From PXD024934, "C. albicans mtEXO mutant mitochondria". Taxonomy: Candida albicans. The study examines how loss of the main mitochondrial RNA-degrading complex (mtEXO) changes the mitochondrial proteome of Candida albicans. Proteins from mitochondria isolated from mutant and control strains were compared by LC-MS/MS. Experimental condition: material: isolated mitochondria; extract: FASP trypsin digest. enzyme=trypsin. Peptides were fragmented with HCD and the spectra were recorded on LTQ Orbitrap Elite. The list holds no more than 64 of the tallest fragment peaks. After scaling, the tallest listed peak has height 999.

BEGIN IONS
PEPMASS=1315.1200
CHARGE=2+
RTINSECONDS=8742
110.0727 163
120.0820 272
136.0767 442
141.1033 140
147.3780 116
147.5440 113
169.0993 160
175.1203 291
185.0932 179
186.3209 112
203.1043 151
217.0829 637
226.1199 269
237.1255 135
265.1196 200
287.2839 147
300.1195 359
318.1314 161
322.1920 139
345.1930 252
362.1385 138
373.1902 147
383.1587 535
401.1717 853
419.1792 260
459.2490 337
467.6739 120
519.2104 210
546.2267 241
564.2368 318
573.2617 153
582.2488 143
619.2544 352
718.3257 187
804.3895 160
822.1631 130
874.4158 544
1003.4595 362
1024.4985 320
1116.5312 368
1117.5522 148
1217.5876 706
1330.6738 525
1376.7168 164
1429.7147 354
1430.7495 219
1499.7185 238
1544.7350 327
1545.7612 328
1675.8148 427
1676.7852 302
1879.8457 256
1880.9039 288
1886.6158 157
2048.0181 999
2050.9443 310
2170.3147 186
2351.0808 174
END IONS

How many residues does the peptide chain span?
Residues: 23.

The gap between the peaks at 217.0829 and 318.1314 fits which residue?
Gap of 101.0485 observed, consistent with residue mass 101.0477 for threonine (T).

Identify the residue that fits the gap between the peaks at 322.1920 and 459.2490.
They sit 137.0570 apart, and that matches histidine (H) (residue mass 137.0589).

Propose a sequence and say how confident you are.
TDTTYPAGFMDVITLEATNEHFR, 0.99

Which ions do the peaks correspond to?
110.0727 = Imm-H, 120.0820 = Imm-F, 136.0767 = Imm-Y, 141.1033 = int PA-CO, 169.0993 = int PA, 175.1203 = y1, 185.0932 = int TT-H2O, 203.1043 = int TT, 217.0829 = b2, 226.1199 = int PAG, 237.1255 = int TY-CO, 265.1196 = int TY, 300.1195 = b3-H2O, 318.1314 = b3, 322.1920 = y2, 373.1902 = int PAGF, 401.1717 = b4-H2O, 419.1792 = b4, 459.2490 = y3, 564.2368 = b5-H2O, 582.2488 = b5, 619.2544 = int PAGFMD, 874.4158 = y7, 1003.4595 = y8, 1024.4985 = y18++, 1116.5312 = y9, 1217.5876 = y10, 1330.6738 = y11, 1675.8148 = y14, 2048.0181 = y18

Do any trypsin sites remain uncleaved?
Zero missed sites.